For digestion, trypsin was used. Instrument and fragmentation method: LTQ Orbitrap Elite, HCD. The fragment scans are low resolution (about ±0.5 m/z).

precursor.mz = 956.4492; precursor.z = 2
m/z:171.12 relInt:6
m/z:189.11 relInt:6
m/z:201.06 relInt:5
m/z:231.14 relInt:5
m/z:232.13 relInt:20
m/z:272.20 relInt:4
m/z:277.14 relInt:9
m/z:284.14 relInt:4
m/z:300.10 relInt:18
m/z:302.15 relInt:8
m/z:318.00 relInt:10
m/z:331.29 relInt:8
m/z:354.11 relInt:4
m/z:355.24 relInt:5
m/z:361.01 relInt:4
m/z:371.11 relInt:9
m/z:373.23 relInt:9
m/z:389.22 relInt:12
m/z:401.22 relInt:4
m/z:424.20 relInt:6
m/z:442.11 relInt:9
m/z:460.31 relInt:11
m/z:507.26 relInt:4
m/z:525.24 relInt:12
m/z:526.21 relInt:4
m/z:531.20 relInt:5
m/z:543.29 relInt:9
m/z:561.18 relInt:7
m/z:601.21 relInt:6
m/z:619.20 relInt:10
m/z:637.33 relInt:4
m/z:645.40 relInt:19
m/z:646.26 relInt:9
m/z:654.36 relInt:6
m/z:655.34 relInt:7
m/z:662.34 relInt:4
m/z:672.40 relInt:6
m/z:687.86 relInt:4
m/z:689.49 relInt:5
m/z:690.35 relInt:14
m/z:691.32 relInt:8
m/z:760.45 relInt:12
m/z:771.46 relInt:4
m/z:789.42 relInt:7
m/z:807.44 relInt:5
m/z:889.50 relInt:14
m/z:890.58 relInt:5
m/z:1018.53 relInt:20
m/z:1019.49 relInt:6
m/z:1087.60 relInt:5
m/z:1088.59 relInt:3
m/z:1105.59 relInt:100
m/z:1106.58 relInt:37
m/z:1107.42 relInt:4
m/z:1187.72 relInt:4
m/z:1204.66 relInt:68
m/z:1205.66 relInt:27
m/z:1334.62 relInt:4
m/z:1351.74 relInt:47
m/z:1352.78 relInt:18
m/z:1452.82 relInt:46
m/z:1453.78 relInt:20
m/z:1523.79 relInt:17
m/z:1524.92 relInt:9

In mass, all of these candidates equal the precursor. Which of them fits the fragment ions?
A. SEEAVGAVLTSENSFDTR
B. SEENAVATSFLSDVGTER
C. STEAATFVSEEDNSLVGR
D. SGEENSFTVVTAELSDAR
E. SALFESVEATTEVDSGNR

Answer: C

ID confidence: 0.99
Assigned peaks: 171.12 b2-18, 189.11 b2, 232.13 y2, 300.10 b3-18, 318.00 b3, 331.29 y3, 371.11 b4-18, 389.22 b4, 442.11 b5-18, 460.31 b5, 543.29 b6-18, 561.18 b6, 645.40 y6, 646.26 y6 13C, 690.35 b7-18, 760.45 y7, 789.42 b8-18, 807.44 b8, 889.50 y8, 890.58 y8 13C, 1018.53 y9, 1019.49 y9 13C, 1087.60 y10-18, 1105.59 y10, 1106.58 y10 13C, 1187.72 y11-17, 1204.66 y11, 1205.66 y11 13C, 1334.62 y12-17, 1351.74 y12, 1352.78 y12 13C, 1452.82 y13, 1453.78 y13 13C, 1523.79 y14, 1524.92 y14 13C